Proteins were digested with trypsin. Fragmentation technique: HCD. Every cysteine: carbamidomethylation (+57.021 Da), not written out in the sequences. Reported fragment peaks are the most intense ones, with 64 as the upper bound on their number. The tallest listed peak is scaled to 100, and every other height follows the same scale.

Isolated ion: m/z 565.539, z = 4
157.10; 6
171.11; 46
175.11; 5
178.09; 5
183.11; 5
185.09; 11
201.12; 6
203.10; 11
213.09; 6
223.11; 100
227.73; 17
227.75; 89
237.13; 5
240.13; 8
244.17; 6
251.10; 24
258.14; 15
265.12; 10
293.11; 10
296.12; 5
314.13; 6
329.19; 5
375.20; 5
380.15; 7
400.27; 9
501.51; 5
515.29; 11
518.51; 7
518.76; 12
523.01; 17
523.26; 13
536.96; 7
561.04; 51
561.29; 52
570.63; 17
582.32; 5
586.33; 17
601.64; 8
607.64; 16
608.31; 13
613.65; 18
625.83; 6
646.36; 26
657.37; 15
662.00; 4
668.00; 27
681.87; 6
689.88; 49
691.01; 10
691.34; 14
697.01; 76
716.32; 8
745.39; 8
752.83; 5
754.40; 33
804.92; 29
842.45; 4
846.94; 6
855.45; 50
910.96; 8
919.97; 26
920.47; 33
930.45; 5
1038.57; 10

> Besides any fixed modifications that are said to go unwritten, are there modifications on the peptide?
No modification to report.

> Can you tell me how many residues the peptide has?
Its length is 21 residues.

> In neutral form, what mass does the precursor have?
The expression (m/z − 1.00728) × 4 evaluates to 2258.127 Da.

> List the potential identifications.
GLSYETTESPRPVGQAADRPK
Assignment confidence: almost certain

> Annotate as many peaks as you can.
int. VG 157.10, b2 171.11, int. TT-CO 175.11, int. LS-H2O 183.11, int. SP 185.09, int. LS 201.12, int. TT 203.10, int. SY-CO 223.11, b3-H2O 240.13, y2 244.17, int. SY 251.10, b3 258.14, int. YE-CO 265.12, int. YE 293.11, int. ESP-H2O 296.12, int. ESP 314.13, y6^2 329.19, int. SYE 380.15, y3 400.27, y4 515.29, y19^4 523.01, y19^4 13C 523.26, y15^3 536.96, p-H2O^4 561.04, p-NH3^4 561.29, y16^3 570.63, y5 586.33, y17^3 613.65, y12^2 646.36, y6 657.37, y18^3 668.00, y13^2 689.88, y19^3 697.01, y14-H2O^2 745.39, y14^2 754.40, y15^2 804.92, y8 842.45, y16-NH3^2 846.94, y16^2 855.45, y17-H2O^2 910.96, y17^2 919.97, y17^2 13C 920.47, b18^2 930.45, y10 1038.57